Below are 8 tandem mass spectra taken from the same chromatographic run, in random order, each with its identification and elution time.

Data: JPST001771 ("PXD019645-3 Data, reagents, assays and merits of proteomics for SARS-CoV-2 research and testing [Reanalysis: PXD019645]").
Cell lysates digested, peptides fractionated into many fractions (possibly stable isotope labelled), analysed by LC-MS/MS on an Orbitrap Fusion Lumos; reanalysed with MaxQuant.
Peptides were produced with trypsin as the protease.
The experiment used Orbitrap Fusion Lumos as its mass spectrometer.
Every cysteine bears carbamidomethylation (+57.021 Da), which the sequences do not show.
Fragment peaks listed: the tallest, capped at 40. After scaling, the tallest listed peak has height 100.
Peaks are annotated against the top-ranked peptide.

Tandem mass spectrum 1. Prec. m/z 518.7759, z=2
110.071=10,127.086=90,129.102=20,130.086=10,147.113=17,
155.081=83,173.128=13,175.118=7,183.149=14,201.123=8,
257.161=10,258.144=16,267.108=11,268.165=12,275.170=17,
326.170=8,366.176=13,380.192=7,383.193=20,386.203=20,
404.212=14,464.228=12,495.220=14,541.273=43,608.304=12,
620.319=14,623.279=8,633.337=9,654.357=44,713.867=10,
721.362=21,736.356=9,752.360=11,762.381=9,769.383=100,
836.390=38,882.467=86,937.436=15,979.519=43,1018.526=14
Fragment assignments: y1 +K (147.113), y2 +Q (275.170), y3 +E (404.212), y4 +H (541.273), y5 +L (654.357), y6 +D (769.383), y7 +L (882.467), y8 +P (979.519), b2 +GP (155.081), b3 +L (268.165), b4 +D (383.193), b6 +LH (633.337), b7 +E (762.381), y1-H2O (129.102), y1-NH3 (130.086), y2-H2O (257.161), y2-NH3 (258.144), y3-H2O (386.203), y6-NH3 (752.360), a2 (127.086), int(HE) (267.108), int(PLD) (326.170), int(DLH) (366.176), int(LHE) (380.192), int(DLHE) (495.220), imm. H (110.071)
Leading candidate: GPLDLHEQK
Est. probability: 99%
Elution time: 4.8 minutes

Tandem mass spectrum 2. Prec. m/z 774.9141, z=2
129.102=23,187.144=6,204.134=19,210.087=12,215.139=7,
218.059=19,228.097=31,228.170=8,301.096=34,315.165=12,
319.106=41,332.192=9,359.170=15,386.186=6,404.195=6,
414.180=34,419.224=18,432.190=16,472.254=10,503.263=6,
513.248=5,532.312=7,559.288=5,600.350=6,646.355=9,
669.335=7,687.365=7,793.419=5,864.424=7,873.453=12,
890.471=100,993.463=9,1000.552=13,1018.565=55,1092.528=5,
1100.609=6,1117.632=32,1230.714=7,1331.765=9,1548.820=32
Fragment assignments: y2 +GK (204.134), y3 +Q (332.192), y4 +S (419.224), y5 +L (532.312), y6 +N (646.355), y7 +F (793.419), y8 +P (890.471), y9 +K (1018.565), y10 +V (1117.632), y11 +I (1230.714), y12 +T (1331.765), b2 +GC (218.059), b3 +T (319.106), b4 +I (432.190), y1-H2O (129.102), y3-NH3 (315.165), y8-NH3 (873.453), y9-H2O (1000.552), y10-NH3 (1100.609), b3-H2O (301.096), b4-H2O (414.180), b5-H2O (513.248), a4 (404.195), p (1548.820), int(TI-CO) (187.144), int(TI) (215.139), int(VK) (228.170), int(PFN) (359.170), int(PFNL) (472.254), int(PFNLS) (559.288)
Leading candidate: GCTIVKPFNLSQGK
Est. probability: 99%
Elution time: 8.0 minutes

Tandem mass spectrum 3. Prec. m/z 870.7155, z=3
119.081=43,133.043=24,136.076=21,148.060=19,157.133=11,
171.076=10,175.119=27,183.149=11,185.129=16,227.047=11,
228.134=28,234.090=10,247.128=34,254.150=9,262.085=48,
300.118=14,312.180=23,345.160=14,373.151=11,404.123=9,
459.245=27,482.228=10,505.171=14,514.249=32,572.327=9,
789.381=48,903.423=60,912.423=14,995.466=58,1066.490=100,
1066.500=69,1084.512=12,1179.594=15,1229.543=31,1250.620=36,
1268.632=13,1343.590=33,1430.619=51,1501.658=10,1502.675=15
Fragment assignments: y1 +R (175.119), y2 +H (312.180), y3 +F (459.245), y4 +I (572.327), y6 +GC (789.381), y7 +N (903.423), y8 +Y (1066.490), y9 +Y (1229.543), y10 +N (1343.590), y11 +S (1430.619), y12 +A (1501.658), b2 +TC (262.085), b4 +EN (505.171), a2 (234.090), int(LA-CO) (157.133), int(LA) (185.129), int(ALC) (345.160), int(CEN) (404.123), imm. C(cam) (133.043), imm. Y (136.076)
Leading candidate: TCENFLALCASNYYNGCIFHR
Est. probability: 99%
Elution time: 13.4 minutes

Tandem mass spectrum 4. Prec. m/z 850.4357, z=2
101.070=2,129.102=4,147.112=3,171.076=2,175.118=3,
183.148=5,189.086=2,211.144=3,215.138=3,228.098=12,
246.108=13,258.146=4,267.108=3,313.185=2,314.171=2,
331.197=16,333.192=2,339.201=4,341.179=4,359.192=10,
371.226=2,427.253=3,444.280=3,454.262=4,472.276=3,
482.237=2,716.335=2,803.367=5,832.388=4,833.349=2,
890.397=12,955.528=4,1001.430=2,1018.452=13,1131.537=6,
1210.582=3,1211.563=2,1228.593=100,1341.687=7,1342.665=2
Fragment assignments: y1 +R (175.118), y4 +YGS (482.237), y6 +SF (716.335), y7 +S (803.367), y8 +S (890.397), y9 +Q (1018.452), y10 +L (1131.537), y11 +P (1228.593), y12 +L (1341.687), b2 +TS (189.086), b3 +G (246.108), b4 +L (359.192), b5 +L (472.276), y9-NH3 (1001.430), y11-H2O (1210.582), y11-NH3 (1211.563), b2-H2O (171.076), b3-H2O (228.098), b4-H2O (341.179), b5-H2O (454.262), a4 (331.197), a5 (444.280), int(LP-CO) (183.148), int(LP) (211.144), int(SGL) (258.146), int(PLQ) (339.201), int(SGLL) (371.226), imm. Q (101.070)
Leading candidate: TSGLLPLQSSSFYGSR
Est. probability: 99%
Elution time: 12.6 minutes

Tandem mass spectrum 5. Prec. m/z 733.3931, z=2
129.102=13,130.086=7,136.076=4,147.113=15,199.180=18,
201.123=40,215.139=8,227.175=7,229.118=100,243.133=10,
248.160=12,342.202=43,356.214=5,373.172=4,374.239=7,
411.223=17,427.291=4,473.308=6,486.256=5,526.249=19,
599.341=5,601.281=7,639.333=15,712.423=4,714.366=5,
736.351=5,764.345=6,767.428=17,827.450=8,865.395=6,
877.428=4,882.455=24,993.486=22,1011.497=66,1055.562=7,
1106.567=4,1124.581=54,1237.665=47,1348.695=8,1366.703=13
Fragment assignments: y1 +K (147.113), y2 +T (248.160), y3 +Y (411.223), y4 +D (526.249), y5 +I (639.333), y6 +K (767.428), y7 +D (882.455), y8 +E (1011.497), y9 +I (1124.581), y10 +L (1237.665), y11 +E (1366.703), b2 +VE (229.118), b3 +L (342.202), b7 (827.450), b9 +ID (1055.562), y1-H2O (129.102), y1-NH3 (130.086), y8-H2O (993.486), y9-H2O (1106.567), y11-H2O (1348.695), a2 (201.123), int(LI-CO) (199.180), int(EL-CO) (215.139), int(LI) (227.175), int(EL) (243.133), int(EDK) (373.172), int(IEDK) (486.256), imm. Y (136.076)
Leading candidate: VELIEDKIDYTK
Est. probability: 99%
Elution time: 8.7 minutes

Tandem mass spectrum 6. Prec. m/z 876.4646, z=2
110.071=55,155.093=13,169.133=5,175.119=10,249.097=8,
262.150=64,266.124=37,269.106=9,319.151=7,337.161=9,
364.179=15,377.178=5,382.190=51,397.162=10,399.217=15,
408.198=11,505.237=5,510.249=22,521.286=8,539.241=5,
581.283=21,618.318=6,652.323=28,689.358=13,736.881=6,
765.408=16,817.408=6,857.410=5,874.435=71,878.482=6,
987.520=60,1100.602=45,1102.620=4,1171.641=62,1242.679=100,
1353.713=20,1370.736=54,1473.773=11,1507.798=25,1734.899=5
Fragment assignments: y1 +R (175.119), y2 +S (262.150), y3 +D (377.178), y4 +Q (505.237), y5 +L (618.318), y6 +A (689.358), y7 +Q (817.408), y8 +G (874.435), y9 +L (987.520), y10 +L (1100.602), y11 +A (1171.641), y12 +A (1242.679), y13 +Q (1370.736), y14 +H (1507.798), b3 +LMH (382.190), b4 +Q (510.249), b5 +A (581.283), b6 +A (652.323), b7 +L (765.408), b8 +L (878.482), y8-NH3 (857.410), y13-NH3 (1353.713), b3-H2O (364.179), b14-H2O^2+ (736.881), int(HQ) (266.124), int(MH) (269.106), int(HQA) (337.161), int(MHQ) (397.162), int(HQAA) (408.198), imm. H (110.071)
Leading candidate: LMHQAALLGQALQDSR
Est. probability: 99%
Elution time: 9.7 minutes

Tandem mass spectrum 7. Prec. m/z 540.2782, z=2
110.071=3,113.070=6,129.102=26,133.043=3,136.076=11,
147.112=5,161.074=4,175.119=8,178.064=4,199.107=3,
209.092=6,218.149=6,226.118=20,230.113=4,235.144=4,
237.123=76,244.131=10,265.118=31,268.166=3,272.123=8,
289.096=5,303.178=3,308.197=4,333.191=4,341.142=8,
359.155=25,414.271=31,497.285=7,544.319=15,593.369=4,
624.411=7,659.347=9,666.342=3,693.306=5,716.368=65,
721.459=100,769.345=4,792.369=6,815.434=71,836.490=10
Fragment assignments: y1 +R (175.119), y2 +Q (303.178), y4 +QL (544.319), y5 +D (659.347), y6 +G (716.368), y7 +V (815.434), b2 +TY (265.118), a2 (237.123), int(VGD) (272.123), imm. Y (136.076)
Leading candidate: TYVGDQLQR
Est. probability: 99%
Elution time: 5.9 minutes

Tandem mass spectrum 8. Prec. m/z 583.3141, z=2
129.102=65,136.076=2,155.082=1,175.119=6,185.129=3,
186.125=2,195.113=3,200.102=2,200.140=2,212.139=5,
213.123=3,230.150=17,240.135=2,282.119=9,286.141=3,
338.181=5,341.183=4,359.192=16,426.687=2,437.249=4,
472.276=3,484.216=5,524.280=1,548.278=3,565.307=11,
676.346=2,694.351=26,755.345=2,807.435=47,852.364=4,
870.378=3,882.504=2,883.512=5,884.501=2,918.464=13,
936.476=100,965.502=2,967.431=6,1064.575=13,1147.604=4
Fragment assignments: y1 +R (175.119), y2 +Y (338.181), y3 +V (437.249), y4 +Q (565.307), y5 +E (694.351), y6 +I (807.435), y7 +E (936.476), y8 +K (1064.575), b2 +TK (230.150), b3 +E (359.192), b4 +I (472.276), y4-NH3 (548.278), y5-H2O (676.346), y7-H2O (918.464), y8-NH3^2+ (524.280), b2-H2O (212.139), b2-NH3 (213.123), b3-H2O (341.183), imm. Y (136.076)
Leading candidate: TKEIEQVYR
Est. probability: 99%
Elution time: 4.2 minutes